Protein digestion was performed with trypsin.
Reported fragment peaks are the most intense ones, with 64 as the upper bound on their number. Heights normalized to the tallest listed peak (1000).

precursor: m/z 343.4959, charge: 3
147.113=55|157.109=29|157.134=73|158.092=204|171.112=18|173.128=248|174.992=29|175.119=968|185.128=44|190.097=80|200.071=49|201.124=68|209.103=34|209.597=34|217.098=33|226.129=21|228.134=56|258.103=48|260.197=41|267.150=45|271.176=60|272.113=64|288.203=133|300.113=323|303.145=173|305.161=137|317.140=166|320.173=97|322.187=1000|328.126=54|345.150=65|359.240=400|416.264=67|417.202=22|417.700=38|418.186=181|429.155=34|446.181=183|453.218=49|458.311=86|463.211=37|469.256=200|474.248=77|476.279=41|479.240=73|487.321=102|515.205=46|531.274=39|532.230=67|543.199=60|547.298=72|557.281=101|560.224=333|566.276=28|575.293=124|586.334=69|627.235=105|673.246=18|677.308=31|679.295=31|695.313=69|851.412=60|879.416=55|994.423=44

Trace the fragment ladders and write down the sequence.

The precursor at m/z 343.4959, charge 3+, has a neutral mass of 1027.466 Da.

The y series goes from the C-terminus, and its starting value is water plus a proton (19.018):
y1 175.119: +156.101 = R
y2 322.187: +147.068 = F
y3 469.256: +147.069 = F
What is left from the last y ion to MH+: 559.22 = a gap, left open

b-ion ladder, read starting at the N-terminus, from a single proton (1.007):
b2 317.140: +316.133 = a mass that would fit C(+57.02) + R
b3 446.181: +129.041 = E
b4 560.224: +114.043 = N
Difference between MH+ less water and the last b ion: 450.24 = a gap, left open

The steps fix <gap 316.133>ENFFR, where a mass stands for residues that they leave open.

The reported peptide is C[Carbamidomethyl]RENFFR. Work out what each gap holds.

C[Carbamidomethyl]R weighs 316.132, for the gap of 316.133.
Total: 1027.466 Da calculated, 1027.466 Da from the precursor.

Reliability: almost certain
Peaks accounted for: 157.109: y1-H2O, 158.092: y1-NH3, 175.119: y1, 300.113: b2-NH3, 305.161: y2-NH3, 317.140: b2, 322.187: y2, 418.186: a3, 429.155: b3-NH3, 446.181: b3, 469.256: y3, 532.230: a4, 543.199: b4-NH3, 560.224: b4, 566.276: y4-NH3, 695.313: y5-NH3, 851.412: y6-NH3